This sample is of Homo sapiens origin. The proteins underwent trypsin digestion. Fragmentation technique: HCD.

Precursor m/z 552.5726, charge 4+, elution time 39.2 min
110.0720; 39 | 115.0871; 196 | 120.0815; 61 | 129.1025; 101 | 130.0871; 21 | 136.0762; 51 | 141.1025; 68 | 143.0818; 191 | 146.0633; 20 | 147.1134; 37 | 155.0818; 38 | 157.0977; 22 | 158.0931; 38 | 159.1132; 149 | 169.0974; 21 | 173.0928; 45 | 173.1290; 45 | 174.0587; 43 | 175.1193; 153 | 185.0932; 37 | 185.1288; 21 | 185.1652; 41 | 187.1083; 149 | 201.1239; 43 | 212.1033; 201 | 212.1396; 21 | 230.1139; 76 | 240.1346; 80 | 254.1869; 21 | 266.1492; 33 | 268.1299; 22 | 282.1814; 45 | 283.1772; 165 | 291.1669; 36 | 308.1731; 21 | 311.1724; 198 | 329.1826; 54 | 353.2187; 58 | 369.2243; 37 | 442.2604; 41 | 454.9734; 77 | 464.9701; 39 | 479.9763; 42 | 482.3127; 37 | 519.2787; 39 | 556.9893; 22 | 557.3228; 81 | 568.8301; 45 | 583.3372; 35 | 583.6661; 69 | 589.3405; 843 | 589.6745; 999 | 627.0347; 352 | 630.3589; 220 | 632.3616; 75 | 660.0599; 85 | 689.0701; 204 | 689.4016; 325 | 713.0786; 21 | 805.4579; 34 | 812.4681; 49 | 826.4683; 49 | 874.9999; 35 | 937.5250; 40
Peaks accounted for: y1 175.12, y6 630.36, y16+++ 556.99, y17+++ 589.34, y18+++ 627.03, y19+++ 660.06, y20+++ 689.07, b2 143.08, b3 230.11, b4 329.18, y1-NH3 158.09, y9-NH3 937.53, y16-NH3++ 826.47, y17-NH3++ 875.00, b3-H2O 212.10, b4-H2O 311.17, a2 115.09, internal PA-CO 141.10, internal PG 155.08, internal PS-CO 157.10, internal SV-CO 159.11, internal PA 169.10, internal SL-CO 173.13, internal PS 185.09, internal SV 187.11, internal SL 201.12, internal LPA 282.18, y17+++ iso1 589.67, y20+++ iso1 689.40
Leading candidate: AASVIPGSTSRLLPARPSLSAR
Match confidence: fairly confident, 90%
Chemical formula: C95H167N31O29 | Calculated monoisotopic mass: 2206.2546 Da | Intensity explained: 75% | Bonds covered: 7 of 21 | Observed mass: 2206.261 Da | Residues the ladder does not order: G7-R16, P17-A21